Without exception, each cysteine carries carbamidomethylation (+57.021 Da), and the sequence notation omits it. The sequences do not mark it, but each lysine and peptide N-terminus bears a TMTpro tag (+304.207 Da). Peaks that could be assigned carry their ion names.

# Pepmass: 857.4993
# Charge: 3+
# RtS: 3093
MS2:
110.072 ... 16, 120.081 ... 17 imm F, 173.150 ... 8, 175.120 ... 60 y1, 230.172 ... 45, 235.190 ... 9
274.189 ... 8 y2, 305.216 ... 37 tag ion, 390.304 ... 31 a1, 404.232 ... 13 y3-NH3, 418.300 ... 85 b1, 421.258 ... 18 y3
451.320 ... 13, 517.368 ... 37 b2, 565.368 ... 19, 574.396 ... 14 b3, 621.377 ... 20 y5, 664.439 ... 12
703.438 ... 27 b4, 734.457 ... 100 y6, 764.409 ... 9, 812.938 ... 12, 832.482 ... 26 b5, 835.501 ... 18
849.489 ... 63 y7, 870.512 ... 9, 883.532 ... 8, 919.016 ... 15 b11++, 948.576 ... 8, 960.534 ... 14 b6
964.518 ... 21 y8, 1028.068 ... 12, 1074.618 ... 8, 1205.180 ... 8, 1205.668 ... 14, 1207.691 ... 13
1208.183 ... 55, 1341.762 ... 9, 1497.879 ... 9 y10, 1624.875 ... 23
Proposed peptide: LVGEEQLTKDDISIFVR (99%)
Mods: only the fixed ones; Monoisotopic mass: 2569.4612 Da; Error: +5.8 ppm; Intensity explained: 65%; Protein: Ataxin-10 (Atxn10, P28658); Protein's organism: Mus musculus; Precursor neutral mass: 2569.476 Da; Order not shown by the fragments: T8-K9, S13-I14

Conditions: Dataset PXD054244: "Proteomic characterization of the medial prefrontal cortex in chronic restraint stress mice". organism=Mus musculus. Sample conditions: material: medial prefrontal cortex. The protease used was trypsin. Instrument used: Orbitrap Fusion Lumos.